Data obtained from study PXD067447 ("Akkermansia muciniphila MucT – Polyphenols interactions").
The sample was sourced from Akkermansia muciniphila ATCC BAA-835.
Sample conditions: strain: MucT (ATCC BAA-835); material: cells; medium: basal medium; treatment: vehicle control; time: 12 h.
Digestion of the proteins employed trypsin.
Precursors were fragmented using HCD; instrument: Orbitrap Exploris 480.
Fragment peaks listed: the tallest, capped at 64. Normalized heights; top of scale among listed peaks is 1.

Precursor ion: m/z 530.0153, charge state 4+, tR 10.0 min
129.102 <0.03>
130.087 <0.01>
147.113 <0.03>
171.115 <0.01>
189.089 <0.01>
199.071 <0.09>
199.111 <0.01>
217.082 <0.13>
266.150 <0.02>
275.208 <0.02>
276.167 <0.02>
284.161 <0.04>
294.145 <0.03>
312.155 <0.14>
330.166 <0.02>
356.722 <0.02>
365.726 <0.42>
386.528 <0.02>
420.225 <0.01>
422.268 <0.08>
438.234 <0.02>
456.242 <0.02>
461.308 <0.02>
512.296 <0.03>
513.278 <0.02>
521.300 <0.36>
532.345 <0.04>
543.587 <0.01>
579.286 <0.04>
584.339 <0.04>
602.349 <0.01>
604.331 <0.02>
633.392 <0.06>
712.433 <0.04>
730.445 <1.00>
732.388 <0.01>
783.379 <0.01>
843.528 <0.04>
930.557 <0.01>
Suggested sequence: NKKGGGSEDRQPMQDAASLK
P(correct): 90%
Modifications: none
Elemental formula: C85H145N29O32S
Error: -0.5 ppm
Share of listed intensity explained: 6%
Bonds covered: 5 of 19
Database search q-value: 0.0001
Source protein: Uncharacterized protein (Amuc_1129, B2UR70)
Protein positions: 171-190
Organism: Akkermansia muciniphila
Neutral mass: 2116.032 Da
Stretches of unproven order: N1-Q11, P12-M13, A16-L19
Fragment annotation:
129.102 → y1-H2O
130.087 → y1-NH3
147.113 → y1
386.528 → b11+++
543.587 → b15+++
579.286 → b11++
604.331 → y6
732.388 → y7
Another precursor seems to contribute: ESIPTASVKK, 2+, precursor 530.31. Ions: b2 217.082, y2 275.208, b3 330.166, y4 461.308, y5 532.345, y6 633.392, y7 730.445, y8 843.528, y9 930.557